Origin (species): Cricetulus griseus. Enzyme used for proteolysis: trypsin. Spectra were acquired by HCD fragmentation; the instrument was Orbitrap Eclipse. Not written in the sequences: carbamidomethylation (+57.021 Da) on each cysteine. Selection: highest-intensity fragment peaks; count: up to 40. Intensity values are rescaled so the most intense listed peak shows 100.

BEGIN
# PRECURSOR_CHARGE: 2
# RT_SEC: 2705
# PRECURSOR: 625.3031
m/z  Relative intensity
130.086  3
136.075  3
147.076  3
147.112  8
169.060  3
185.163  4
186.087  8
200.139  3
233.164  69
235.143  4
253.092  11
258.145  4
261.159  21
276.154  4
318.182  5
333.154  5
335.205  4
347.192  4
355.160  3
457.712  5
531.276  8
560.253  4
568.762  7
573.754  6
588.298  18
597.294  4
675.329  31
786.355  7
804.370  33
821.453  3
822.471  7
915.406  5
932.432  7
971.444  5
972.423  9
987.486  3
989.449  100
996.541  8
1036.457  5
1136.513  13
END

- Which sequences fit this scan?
  LFGQESGPSAEK
Confidence: very high
Could also be: nothing close

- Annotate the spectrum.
  y1 147.112; y2 276.154; y3 347.192; y5 531.276; y6 588.298; y7 675.329; y8 804.370; y9 932.432; y10 989.449; y11 1136.513; y11 2+ 568.762; b2 261.159; b3 318.182; y1-NH3 130.086; y2-H2O 258.145; y8-H2O 786.355; y9-NH3 915.406; y9-H2O 2+ 457.712; y10-H2O 971.444; y10-NH3 972.423; y11-NH3 2+ 560.253; a2 233.164; internal GQ 186.087; internal FGQ 333.154